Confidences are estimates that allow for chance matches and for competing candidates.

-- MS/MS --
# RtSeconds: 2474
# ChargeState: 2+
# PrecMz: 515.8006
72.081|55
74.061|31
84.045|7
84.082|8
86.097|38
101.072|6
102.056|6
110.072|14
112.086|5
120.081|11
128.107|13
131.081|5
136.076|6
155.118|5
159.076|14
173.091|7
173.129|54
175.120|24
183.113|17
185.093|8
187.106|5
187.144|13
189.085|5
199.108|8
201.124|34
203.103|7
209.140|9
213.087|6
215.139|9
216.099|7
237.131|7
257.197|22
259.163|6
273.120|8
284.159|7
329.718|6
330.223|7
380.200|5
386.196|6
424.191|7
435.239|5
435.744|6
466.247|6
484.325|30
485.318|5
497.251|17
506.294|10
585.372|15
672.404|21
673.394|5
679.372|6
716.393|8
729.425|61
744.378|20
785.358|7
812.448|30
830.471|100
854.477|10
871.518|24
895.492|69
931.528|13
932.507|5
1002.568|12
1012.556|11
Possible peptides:
* VTTGSTPVLR (99%)
Modified residues: none; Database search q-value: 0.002; Source protein: F-box only protein 11 (FBXO11, Q86XK2); Residues: 622-631; Measured neutral mass: 1029.587 Da
Identified fragments:
72.081	V immonium
74.061	T immonium
86.097	L/I immonium
112.086	R-NH3 immonium
131.081	internal TG-CO
159.076	internal TG
173.129	a(2)
175.120	y(1)
183.113	b(2)-H2O
185.093	internal TT-H2O
199.108	internal TP
201.124	b(2)
203.103	internal TT
284.159	b(3)-H2O
484.325	y(4)
585.372	y(5)
672.404	y(6)
729.425	y(7)
830.471	y(8)
931.528	y(9)

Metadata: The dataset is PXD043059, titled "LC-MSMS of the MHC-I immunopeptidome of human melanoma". Source species: Homo sapiens. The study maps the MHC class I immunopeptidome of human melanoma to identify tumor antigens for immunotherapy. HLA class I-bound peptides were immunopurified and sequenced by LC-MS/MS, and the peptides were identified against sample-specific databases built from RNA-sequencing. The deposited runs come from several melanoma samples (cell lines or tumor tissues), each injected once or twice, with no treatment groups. Experimental condition: extract: MHC class I immunoprecipitated peptides. Digestion protocol: none (no protease). MS instrument: orbitrap.